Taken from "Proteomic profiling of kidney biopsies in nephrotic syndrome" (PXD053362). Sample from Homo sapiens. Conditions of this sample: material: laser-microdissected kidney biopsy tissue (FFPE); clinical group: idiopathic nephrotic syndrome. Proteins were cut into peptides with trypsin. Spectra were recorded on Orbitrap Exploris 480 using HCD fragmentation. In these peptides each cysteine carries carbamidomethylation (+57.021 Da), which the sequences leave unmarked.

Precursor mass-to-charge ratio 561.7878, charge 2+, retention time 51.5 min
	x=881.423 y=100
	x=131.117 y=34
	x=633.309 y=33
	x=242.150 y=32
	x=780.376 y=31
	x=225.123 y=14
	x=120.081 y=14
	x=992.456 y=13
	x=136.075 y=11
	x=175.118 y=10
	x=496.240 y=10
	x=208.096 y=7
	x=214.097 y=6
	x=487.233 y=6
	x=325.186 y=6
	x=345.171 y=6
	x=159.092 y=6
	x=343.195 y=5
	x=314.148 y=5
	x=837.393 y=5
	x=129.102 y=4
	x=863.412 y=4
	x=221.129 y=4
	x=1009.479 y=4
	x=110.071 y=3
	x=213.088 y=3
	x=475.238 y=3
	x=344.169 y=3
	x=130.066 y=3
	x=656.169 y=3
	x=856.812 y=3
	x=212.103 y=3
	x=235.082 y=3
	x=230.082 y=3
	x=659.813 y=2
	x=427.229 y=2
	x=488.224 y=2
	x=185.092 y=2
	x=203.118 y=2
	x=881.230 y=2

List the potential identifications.
LQTFASNWR - 0.99

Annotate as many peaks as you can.
immonium F (120.081), immonium W (159.092), y1 (175.118), b2-NH3 (225.123), b2 (242.150), b3-H2O (325.186), b3 (343.195), y2-NH3 (344.169), y3 (475.238), y8-H2O²⁺ (496.240), y5 (633.309), y6 (780.376), y7-H2O (863.412), y7 (881.423), y8-NH3 (992.456), y8 (1009.479)

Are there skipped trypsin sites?
None.

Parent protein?
Pro-cathepsin H (CTSH, P09668), residues 55 to 63.